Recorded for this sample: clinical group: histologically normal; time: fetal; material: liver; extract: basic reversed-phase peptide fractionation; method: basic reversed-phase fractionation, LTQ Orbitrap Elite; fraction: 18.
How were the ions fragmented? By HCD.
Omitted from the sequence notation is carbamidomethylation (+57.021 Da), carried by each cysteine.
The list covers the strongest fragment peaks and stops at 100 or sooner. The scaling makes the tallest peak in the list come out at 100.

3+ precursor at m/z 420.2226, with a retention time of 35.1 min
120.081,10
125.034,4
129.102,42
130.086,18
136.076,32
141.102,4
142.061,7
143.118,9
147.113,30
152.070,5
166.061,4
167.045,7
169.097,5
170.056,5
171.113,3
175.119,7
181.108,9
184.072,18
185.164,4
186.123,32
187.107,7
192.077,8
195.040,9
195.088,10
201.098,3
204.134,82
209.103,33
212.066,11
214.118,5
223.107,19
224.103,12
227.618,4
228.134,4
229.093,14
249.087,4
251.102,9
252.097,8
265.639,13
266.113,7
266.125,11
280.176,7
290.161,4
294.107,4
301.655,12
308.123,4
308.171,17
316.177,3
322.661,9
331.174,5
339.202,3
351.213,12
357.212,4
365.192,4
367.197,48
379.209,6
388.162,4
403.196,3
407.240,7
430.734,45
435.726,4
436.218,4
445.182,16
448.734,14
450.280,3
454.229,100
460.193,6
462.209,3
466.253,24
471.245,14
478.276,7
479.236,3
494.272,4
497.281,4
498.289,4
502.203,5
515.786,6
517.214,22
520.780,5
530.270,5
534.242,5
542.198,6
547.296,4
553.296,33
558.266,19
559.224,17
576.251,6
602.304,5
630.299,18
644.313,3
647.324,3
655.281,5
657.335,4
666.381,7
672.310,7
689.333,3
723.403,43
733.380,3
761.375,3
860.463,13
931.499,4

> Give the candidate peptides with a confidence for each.
NNVAHGIVSYGK 0.99

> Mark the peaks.
mz,ion
129.102,y1-18
130.086,y1-17
136.076,imm(Y)
143.118,internal-VA-28
147.113,y1
171.113,internal-VA
181.108,internal-AH-28
186.123,y2-18
187.107,y2-17
195.088,internal-HG
201.098,a2
204.134,y2
209.103,internal-AH
212.066,b2-17
214.118,internal-NV
223.107,internal-SY-28
227.618,y4^2
229.093,b2
251.102,internal-SY
266.125,internal-AHG
308.123,internal-SYG
308.171,internal-VAH
357.212,internal-GIVS
365.192,internal-VAHG
367.197,y3
379.209,internal-AHGI
407.240,internal-HGIV
430.734,y8^2
436.218,y4-18
454.229,y4
466.253,y9^2
515.786,y10^2
553.296,y5
576.251,b6-17
666.381,y6
689.333,b7-17
723.403,y7
860.463,y8
931.499,y9

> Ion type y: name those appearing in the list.
y1, y2, y3, y4, y5, y6, y7, y8, y9 and y10.

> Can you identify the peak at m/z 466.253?
The ion y9^2 accounts for m/z 466.253: the last 9 residues (AHGIVSYGK), charge 2+.

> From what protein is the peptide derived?
Cathepsin G (CTSG, P08311), residues 208 to 219.